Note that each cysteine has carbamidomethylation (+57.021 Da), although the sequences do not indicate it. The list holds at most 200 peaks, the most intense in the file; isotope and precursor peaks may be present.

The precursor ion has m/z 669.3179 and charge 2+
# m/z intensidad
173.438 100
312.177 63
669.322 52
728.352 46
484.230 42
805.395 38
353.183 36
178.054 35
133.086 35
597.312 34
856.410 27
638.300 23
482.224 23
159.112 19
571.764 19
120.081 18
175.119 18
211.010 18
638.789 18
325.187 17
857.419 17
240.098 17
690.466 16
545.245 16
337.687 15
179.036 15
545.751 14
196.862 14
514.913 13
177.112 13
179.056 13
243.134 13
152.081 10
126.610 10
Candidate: [Gln->pyro-Glu]-QQLEQMLGDHR
Probability correct: 0.99
Calculated mass: 1336.6194 Da
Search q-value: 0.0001
Interpreted peaks: y2 (312.177); p(2+) (669.322); y6 (728.352); y4 (484.230); b3 (353.183); y5 (597.312); y7 (856.410); b4 (482.224); y1 (175.119); a3 (325.187); y7 M+1 (857.419); b2 (240.098); int LE (243.134)

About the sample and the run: Species of origin: Mus musculus. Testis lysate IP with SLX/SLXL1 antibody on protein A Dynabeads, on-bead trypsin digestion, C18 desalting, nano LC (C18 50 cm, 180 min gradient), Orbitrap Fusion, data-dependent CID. Recorded for this sample: material: testis lysate; treatment: SLX/SLXL1 antibody immunoprecipitation. The digestion used trypsin. Tandem mass spectra were obtained by HCD.